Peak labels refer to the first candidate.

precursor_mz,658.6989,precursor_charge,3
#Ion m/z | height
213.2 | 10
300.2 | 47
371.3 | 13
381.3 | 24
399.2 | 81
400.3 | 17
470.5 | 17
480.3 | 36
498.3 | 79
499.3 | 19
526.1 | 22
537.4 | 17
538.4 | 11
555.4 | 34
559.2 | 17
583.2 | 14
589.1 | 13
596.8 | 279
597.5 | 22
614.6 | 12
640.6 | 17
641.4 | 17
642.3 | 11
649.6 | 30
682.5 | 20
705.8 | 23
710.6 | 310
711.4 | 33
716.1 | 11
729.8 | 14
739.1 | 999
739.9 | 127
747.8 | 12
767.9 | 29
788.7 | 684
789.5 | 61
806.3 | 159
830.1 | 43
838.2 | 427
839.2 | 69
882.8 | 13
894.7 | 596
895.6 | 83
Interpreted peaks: 597.5 y10(2+), 710.6 y12(2+), 739.1 y13(2+), 788.7 y14(2+), 526.1 y14(3+), 838.2 y15(2+), 894.7 y16(2+), 596.8 y16(3+), 300.2 b3, 399.2 b4, 498.3 b5, 555.4 b6, 381.3 b4-18, 480.3 b5-18, 400.3 b4 isotope, 499.3 b5 isotope
Match: SVIVVGPELNLHQC[+71.0371]GLPK
Posterior probability: 90%
PTMs: propionamide on C14; Error: -1.0 ppm; Bonds covered: 6 of 17; Order not shown by the fragments: S1-V2, P7-E8, L9-K18

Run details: Experimental condition: run type: fraction series; organism: Methanosaeta and Candidatus Velamenicoccus archaeovorus (enrichment culture); material: cells; medium: methanogenic medium with limonene as carbon source; extract: 10 000 S pellet (10kS cells); fraction: gel slice 02. Cleavage enzyme: trypsin. Fragmentation: CID; instrument: LTQ Orbitrap Velos. Fragments were measured at unit resolution, so match them within 0.5 m/z.